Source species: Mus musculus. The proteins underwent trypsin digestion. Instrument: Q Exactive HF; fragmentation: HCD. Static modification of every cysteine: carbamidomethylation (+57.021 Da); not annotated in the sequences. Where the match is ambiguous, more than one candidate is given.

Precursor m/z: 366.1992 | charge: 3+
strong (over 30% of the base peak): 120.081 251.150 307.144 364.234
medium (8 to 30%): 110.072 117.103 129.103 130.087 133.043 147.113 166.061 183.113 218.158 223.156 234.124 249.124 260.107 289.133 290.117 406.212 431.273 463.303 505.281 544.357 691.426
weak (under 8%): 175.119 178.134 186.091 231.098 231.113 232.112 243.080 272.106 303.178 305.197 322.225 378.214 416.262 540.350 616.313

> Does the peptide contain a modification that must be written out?
None to report.

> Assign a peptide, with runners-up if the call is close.
FEEFLQRK (prob. 0.99)

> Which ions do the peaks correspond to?
m/z 120.081: imm F
m/z 129.103: y_1-H2O
m/z 130.087: y_1-NH3
m/z 147.113: y_1
m/z 249.124: a_2
m/z 431.273: y_3
m/z 544.357: y_4
m/z 691.426: y_5

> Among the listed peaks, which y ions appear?
y1, y3, y4 and y5.

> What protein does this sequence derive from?
2-oxoglutarate dehydrogenase complex component E1 (Ogdh, Q60597), residues 264 to 271.

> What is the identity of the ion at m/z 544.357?
The peak at m/z 544.357 belongs to y_4, i.e. the last 4 residues (LQRK), charge 1+.